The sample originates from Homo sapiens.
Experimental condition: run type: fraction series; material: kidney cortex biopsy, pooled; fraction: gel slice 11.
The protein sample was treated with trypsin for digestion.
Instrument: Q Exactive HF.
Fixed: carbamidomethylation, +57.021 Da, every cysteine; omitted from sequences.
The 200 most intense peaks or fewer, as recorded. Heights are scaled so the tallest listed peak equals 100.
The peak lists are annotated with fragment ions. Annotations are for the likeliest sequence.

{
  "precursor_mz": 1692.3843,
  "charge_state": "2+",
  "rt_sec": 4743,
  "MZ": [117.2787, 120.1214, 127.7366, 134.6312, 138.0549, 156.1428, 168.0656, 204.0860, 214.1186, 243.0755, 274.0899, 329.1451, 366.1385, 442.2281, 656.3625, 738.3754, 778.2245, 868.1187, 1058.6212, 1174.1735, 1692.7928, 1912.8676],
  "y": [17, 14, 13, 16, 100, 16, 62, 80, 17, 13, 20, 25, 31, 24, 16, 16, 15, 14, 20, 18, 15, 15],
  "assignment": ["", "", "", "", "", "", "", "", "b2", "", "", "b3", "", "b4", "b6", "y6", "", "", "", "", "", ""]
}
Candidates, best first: {"NVDLLTPLATQLTYEGLIDEIYGIQNSYVK": 0.60}